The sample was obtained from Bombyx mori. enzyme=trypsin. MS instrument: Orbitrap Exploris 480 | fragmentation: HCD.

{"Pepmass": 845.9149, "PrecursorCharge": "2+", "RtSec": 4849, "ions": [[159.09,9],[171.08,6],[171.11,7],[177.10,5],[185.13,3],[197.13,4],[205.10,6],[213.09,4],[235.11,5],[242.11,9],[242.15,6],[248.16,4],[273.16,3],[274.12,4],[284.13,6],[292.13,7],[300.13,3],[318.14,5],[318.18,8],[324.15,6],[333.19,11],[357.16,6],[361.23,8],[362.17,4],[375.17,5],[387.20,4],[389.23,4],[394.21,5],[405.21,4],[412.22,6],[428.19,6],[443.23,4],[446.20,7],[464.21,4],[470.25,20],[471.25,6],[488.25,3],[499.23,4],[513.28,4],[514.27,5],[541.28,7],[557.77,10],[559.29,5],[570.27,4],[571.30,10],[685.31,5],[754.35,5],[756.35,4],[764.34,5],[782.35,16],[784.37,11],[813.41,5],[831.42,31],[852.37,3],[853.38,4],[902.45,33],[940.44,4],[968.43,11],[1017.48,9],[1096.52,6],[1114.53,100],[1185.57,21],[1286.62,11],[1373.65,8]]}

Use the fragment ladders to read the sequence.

The precursor's neutral mass is 1689.815 Da, given m/z 845.9149 and charge 2+.

y series (read from the C-terminus; start 19.018, water plus a proton):
y2 333.19: +314.17 = perhaps K + W (order unknown)
y3 470.25: +137.06 = H
y4 571.30: +101.05 = T
y6 831.42: +260.12 = perhaps L/I + M(+15.99), or P + Y (order unknown)
y7 902.45: +71.03 = A
y8 1017.48: +115.03 = D
y9 1114.53: +97.05 = P
y10 1185.57: +71.04 = A
y11 1286.62: +101.05 = T
y12 1373.65: +87.03 = S
From the final y ion to the whole peptide (MH+): 317.17 = a stretch that the mass alone does not identify

The b ladder begins at 1.007 (a proton) and is read from the N-terminus:
b2 171.11: +170.10 = perhaps A + V, or G + L/I (order unknown)
b3 318.18: +147.07 = F
b4 405.21: +87.03 = S

What the steps support is {170.10}FSTAPDA{260.12}TH{314.17}; they leave the rest open.

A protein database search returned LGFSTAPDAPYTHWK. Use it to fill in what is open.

LG accounts for the 170.10 gap (calc. 170.106).
PY accounts for the 260.12 gap (calc. 260.116).
WK accounts for the 314.17 gap (calc. 314.174).
The peptide's calculated mass is 1689.815 Da.

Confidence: 99%
Fragment annotation: 333.19: y2 | 470.25: y3 | 571.30: y4 | 831.42: y6 | 902.45: y7 | 1017.48: y8 | 1114.53: y9 | 557.77: y9²⁺ | 1185.57: y10 | 1286.62: y11 | 1373.65: y12 | 171.11: b2 | 318.18: b3 | 405.21: b4 | 813.41: y6-H2O | 1096.52: y9-H2O | 387.20: b4-H2O | 488.25: b5-H2O | 559.29: b6-H2O | 177.10: internal GF-CO | 205.10: internal GF | 213.09: internal PD | 235.11: internal FS | 274.12: internal GFS-H2O | 284.13: internal APD | 292.13: internal GFS | 324.15: internal HW | 362.17: internal PYT | 499.23: internal PYTH | 685.31: internal PYTHW | 159.09: W immonium